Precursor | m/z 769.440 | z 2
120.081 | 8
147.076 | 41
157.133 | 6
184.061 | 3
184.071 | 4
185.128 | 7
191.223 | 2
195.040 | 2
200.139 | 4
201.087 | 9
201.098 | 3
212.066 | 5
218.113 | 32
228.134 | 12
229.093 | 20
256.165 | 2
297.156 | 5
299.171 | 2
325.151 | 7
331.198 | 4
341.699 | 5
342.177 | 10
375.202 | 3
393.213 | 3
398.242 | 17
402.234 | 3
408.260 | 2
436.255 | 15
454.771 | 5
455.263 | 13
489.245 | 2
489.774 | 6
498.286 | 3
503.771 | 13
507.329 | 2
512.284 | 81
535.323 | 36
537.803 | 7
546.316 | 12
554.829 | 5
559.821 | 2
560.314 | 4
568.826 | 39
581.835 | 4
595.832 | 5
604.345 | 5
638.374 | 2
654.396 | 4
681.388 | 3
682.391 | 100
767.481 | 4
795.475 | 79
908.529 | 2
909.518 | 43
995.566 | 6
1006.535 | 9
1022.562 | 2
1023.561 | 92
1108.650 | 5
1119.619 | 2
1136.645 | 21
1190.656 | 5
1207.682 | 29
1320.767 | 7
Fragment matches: {"147.076": "y1", "218.113": "y2", "331.198": "y3", "402.234": "y4", "436.255": "b1", "535.323": "b2", "682.391": "b3", "795.475": "b4", "909.518": "b5", "1023.561": "b6", "1136.645": "b7", "1207.682": "b8", "1320.767": "b9", "201.087": "y2-NH3", "1006.535": "b6-NH3", "1119.619": "b7-NH3", "1190.656": "b8-NH3", "408.260": "a1", "507.329": "a2", "654.396": "a3", "767.481": "a4", "995.566": "a6", "1108.650": "a7", "157.133": "internal IA-CO", "185.128": "internal IA", "200.139": "internal IN-CO", "201.098": "internal NN-CO", "228.134": "internal IN", "229.093": "internal NN", "256.165": "internal ALA", "299.171": "internal NIA", "342.177": "internal INN", "375.202": "internal FIN", "455.263": "internal INNI", "489.245": "internal FINN", "120.081": "imm F"}
Interpretation: (+304.21)-MVFINNIALAQ, 99%
Modified residues: a TMTpro tag on the N-terminus; Theoretical neutral mass: 1536.8659 Da; Cleavages seen: 10 of 10; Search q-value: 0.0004; From protein: Leucine-rich PPR motif-containing protein, mitochondrial (Lrpprc, Q6PB66); Species: Mus musculus; Measured neutral mass: 1536.865 Da; Specificity: one end was not made by the enzyme; Residues whose order the peaks leave open: none

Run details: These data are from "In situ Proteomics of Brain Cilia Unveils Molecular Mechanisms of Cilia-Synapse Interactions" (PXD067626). Source organism: Mus musculus. Recorded for this sample: extract: streptavidin-enriched biotinylated proteins; fraction: fraction 11. Protease: trypsin. Fragmented by HCD.